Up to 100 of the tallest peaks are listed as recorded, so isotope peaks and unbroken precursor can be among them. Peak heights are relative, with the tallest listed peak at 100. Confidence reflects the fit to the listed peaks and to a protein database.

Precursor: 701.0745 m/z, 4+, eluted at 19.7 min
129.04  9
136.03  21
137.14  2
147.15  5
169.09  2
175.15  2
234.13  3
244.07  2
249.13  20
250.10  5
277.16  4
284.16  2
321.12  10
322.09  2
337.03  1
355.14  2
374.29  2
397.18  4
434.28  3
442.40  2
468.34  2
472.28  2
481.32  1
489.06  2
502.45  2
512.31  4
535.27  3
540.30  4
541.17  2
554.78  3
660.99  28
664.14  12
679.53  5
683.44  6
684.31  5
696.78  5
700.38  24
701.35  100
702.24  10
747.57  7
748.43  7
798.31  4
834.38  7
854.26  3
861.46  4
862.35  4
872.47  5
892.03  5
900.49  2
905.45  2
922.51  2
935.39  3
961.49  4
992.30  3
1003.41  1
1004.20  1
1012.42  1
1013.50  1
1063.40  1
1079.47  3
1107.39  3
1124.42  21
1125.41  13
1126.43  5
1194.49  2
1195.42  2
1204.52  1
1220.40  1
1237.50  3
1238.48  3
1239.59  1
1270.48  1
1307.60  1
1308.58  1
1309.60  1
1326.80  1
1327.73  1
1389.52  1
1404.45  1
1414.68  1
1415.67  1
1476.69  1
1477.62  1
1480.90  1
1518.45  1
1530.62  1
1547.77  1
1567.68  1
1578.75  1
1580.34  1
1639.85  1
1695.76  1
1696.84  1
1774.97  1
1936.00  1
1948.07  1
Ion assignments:
mz,ion
147.15,y1 +K
374.29,y3 +RA
747.57,y6 +EED
834.38,y7 +S
935.39,y8 +T
468.34,y8²⁺
992.30,y9 +G
1079.47,y10 +S
540.30,y10²⁺
1194.49,y11 +D
1307.60,y12 +L
892.03,y25³⁺
244.07,b2 +KD
554.78,b10²⁺
1326.80,b12 +FA
664.14,b12²⁺
129.04,y1-H2O
472.28,y4-NH3
355.14,b4-NH3
1237.50,b11-H2O
1238.48,b11-NH3
1308.58,b12-H2O
1476.69,b14-H2O
696.78,p-H2O⁴⁺
1239.59,b11-NH3 M+1
1309.60,b12-H2O M+1
1327.73,b12 M+1
1477.62,b14-H2O M+1
Potential peptides:
* KDAGEFAHHDFAPALDSGTSEEDRAK [high, 99%]
Modifications: none | Molecular formula: C119H177N35O44 | Calculated mass: 2800.2689 Da | Error: +0.0 ppm | Share of listed intensity explained: 19% | Bonds covered: 13 of 25 | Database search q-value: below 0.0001 | Residues the ladder does not order: A3-D10, F11-A12, P13-A14, E21-D23, R24-A25

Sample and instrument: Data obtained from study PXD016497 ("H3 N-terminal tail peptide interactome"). The sample was sourced from Xenopus laevis. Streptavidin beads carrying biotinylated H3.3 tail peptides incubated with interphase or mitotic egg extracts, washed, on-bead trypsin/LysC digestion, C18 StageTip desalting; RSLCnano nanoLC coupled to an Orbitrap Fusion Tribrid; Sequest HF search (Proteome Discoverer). Recorded for this sample: material: egg extract; extract: biotinylated H3.3 N-terminal tail peptide pull-down, streptavidin beads. Protease: trypsin. Ion dissociation was performed by HCD. MS2 resolution: low (0.5 m/z tolerance).